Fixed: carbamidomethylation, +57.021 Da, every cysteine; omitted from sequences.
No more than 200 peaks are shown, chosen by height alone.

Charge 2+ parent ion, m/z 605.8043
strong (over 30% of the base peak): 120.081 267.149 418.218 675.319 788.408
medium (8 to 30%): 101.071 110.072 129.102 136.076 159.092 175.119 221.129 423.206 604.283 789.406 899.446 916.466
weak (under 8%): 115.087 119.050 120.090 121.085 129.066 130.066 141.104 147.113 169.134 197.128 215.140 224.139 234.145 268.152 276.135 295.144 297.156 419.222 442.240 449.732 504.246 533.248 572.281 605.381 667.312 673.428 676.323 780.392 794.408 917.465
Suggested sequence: FFQLAADGWR
Assignment confidence: near certain, 99%
Theoretical neutral mass: 1209.5931 Da
Share of listed intensity explained: 70%
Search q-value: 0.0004
Measured neutral mass: 1209.594 Da
Fragment assignments: 120.081 is imm F, 418.218 is y3, 788.408 is y7, 267.149 is a2, 675.319 is y6, 101.071 is imm Q, 916.466 is y8, 175.119 is y1, 159.092 is imm W, 789.406 is y7 13C, 899.446 is y8-NH3, 423.206 is b3, 917.465 is y8 13C, 276.135 is internal FQ, 533.248 is y4, 449.732 is y8-H2O(2+), 676.323 is y6 13C, 295.144 is b2, 419.222 is y3 13C, 268.152 is a2 13C, 121.085 is imm F 13C

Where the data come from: Protease for the digest: trypsin. Data acquired on Q Exactive.